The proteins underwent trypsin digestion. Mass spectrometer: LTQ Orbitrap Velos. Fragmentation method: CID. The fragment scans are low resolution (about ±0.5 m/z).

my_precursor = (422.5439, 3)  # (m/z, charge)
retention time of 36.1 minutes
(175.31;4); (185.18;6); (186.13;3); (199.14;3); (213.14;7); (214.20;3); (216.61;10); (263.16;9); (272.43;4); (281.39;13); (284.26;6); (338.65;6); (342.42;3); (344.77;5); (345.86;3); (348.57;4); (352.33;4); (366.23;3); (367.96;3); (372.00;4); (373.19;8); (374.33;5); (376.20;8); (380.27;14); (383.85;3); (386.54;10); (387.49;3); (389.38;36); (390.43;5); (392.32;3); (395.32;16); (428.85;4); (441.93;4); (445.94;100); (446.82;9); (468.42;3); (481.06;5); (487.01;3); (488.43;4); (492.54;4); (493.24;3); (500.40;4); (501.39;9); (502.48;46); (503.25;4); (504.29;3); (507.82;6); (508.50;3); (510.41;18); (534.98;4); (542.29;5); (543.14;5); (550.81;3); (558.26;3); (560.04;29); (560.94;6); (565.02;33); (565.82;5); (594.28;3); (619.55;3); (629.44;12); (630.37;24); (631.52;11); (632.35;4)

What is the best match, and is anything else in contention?
M(ox)DILTDETRR - 99%

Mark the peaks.
y3++ at 216.61, b2+ at 263.16, y4++ at 281.39, b3+ at 376.20, y6-H2O++ at 380.27, y6++ at 389.38, y7++ at 445.94, y8++ at 502.48, y9++ at 560.04

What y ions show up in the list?
y3, y4, y6, y7, y8 and y9.

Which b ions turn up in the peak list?
b2 and b3.

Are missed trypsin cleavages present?
1 missed, following R9.

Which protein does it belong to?
O-methyltransferase (FQA18_03810, A0A6C0UXE6), residues 1 to 10 (other genes whose proteins hold it: 1).